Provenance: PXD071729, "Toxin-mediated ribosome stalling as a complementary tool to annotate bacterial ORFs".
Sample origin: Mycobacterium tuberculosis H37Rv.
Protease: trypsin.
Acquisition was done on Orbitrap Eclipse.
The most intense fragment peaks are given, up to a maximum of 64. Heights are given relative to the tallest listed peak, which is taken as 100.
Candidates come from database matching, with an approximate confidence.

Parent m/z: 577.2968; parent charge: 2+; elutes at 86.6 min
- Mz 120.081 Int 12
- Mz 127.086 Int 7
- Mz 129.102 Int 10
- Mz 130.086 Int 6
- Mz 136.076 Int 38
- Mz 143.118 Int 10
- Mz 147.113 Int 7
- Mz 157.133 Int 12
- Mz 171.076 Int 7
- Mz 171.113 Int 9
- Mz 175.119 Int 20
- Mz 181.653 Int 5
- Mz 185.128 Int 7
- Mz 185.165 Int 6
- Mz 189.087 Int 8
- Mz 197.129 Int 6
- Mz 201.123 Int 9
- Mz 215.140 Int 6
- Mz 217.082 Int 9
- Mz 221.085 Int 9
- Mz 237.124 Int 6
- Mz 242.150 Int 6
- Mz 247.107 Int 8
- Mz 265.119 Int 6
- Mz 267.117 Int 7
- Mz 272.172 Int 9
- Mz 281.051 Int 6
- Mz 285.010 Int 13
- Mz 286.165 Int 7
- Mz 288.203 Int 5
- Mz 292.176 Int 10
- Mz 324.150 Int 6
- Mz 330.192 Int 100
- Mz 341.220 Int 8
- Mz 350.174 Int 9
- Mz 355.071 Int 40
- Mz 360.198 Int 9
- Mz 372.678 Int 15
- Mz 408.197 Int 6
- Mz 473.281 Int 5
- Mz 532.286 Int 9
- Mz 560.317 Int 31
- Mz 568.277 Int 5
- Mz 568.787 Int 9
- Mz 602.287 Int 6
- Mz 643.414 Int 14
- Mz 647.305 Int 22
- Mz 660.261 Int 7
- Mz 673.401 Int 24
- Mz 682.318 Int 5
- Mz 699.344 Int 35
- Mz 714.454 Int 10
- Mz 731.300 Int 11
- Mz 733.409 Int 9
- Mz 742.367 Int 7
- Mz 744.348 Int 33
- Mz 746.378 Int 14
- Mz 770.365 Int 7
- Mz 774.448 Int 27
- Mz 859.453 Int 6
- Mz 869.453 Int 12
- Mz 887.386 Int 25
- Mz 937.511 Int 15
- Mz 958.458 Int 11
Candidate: GYAATSISDIR [tentative]
Marked peaks: 136.076 = immonium Y | 175.119 = y1 | 288.203 = y2 | 568.787 = parent-NH3^2